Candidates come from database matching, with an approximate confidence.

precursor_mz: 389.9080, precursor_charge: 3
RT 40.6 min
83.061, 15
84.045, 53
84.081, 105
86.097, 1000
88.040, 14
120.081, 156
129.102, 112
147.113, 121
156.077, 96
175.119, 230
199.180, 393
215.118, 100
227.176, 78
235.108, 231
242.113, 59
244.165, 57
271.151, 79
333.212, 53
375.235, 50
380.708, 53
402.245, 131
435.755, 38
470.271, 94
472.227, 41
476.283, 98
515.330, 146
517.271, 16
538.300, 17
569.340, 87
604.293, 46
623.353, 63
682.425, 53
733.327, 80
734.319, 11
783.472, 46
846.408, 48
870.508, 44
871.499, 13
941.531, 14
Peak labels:
* 147.11 = y1 +K
* 333.21 = y3 +SV
* 470.27 = y4 +H
* 569.34 = y5 +V
* 682.43 = y6 +L
* 783.47 = y7 +T
* 870.51 = y8 +S
* 435.76 = y8^2
* 227.18 = b2 +LL
* 129.10 = y1-H2O
* 199.18 = a2
* 84.08 = imm. K-NH3
* 86.10 = imm. L/I
Assignment: LLASTLVHSVK
Est. probability: 0.99
Close rivals: nothing close
Mods: none | Elemental formula: C53H94N14O15 | Explained intensity: 54% | Bond coverage: 8 of 10 | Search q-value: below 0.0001 | Protein: Bcl-2-associated transcription factor 1 (Bclaf1, Q8K019) | Position in protein: 568-578 | Residues the ladder does not order: S9-V10

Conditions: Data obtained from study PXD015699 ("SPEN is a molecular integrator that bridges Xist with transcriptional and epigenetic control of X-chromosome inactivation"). Organism of origin: Mus musculus. The study asks how the Xist-binding protein SPEN mediates gene silencing during X-chromosome loss of activity in mouse embryos and embryonic stem cells. Proteomics after GFP-trap pull-down from nuclear extracts was used to identify protein partners of SPEN's SPOC domain. Sample conditions: material: nuclear extract; extract: GFP-trap immunoprecipitate. Protein cleavage by trypsin. Mass spectrometer: Q Exactive HF-X. Fragmentation method: HCD.